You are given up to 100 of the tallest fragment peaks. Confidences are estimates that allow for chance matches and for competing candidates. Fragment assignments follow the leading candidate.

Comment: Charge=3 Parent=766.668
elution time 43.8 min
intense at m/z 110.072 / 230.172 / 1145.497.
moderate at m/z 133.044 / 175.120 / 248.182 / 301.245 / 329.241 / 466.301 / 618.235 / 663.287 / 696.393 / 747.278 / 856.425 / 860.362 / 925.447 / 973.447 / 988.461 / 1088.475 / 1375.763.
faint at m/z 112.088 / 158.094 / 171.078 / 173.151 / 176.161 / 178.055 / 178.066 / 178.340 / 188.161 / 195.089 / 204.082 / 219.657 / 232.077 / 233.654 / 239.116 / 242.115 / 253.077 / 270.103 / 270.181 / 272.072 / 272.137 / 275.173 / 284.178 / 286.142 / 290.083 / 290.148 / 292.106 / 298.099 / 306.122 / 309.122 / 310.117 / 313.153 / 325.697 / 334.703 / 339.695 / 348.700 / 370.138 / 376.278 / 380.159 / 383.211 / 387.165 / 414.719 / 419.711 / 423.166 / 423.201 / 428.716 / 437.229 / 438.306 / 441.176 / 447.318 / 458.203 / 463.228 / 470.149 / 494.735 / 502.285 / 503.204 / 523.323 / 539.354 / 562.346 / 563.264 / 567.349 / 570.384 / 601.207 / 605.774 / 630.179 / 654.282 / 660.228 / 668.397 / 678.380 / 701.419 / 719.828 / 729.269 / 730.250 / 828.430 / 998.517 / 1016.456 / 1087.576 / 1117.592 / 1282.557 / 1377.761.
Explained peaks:
175.120: y1 +R
272.137: y2 +D[Dehydrated]
387.165: y3 +D
458.203: y4 +A
618.235: y5 +C[Carbamidomethyl]
747.278: y6 +E
860.362: y7 +L
973.447: y8 +L
1088.475: y9 +D
1145.497: y10 +G
1282.557: y11 +H
329.241: b1 +[TMT6plex]-V
466.301: b2 +H
233.654: b2 2+
567.349: b3 +T
284.178: b3 2+
696.393: b4 +E
348.700: b4 2+
856.425: b5 +C[Carbamidomethyl]
428.716: b5 2+
1016.456: b6 +C[Carbamidomethyl]
605.774: b8 2+ +HG
663.287: b9 2+ +D
719.828: b10 2+ +L
158.094: y1-NH3
370.138: y3-NH3
441.176: y4-NH3
601.207: y5-NH3
729.269: y6-H2O
730.250: y6-NH3
275.173: b3-H2O 2+
678.380: b4-H2O
339.695: b4-H2O 2+
419.711: b5-H2O 2+
654.282: b9-H2O 2+
301.245: a1
438.306: a2
539.354: a3
668.397: a4
828.430: a5
988.461: a6
195.089: int(HG)
204.082: int(C[Carbamidomethyl]A-CO)
232.077: int(C[Carbamidomethyl]A)
239.116: int(HT)
270.103: int(C[Carbamidomethyl]H-CO)
272.072: int(EC[Carbamidomethyl]-H2O)
286.142: int(GDL)
290.083: int(EC[Carbamidomethyl])
298.099: int(C[Carbamidomethyl]H)
310.117: int(HGD)
423.201: int(HGDL)
470.149: int(C[Carbamidomethyl]HGD)
110.072: Imm-H
112.088: Imm-R-NH3
133.044: Imm-C(cam)
230.172: tag ion
Suggested sequence: [TMT6plex]-VHTEC[Carbamidomethyl]C[Carbamidomethyl]HGDLLEC[Carbamidomethyl]ADD[Dehydrated]R [60%]; alternatively [TMT6plex]-VHTEC[Carbamidomethyl]C[Carbamidomethyl]HGDLLEC[Carbamidomethyl]AD[Dehydrated]DR [30%]
The doubt is over which residue is modified.
Protein match: Albumin (ALB, P02768) | Protein's organism: Homo sapiens

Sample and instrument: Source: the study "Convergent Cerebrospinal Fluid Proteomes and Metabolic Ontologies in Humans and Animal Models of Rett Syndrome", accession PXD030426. The study covers Homo sapiens and Rattus norvegicus. The peptides result from digestion with trypsin. Fragment spectra were generated by HCD and measured on Orbitrap Fusion Lumos.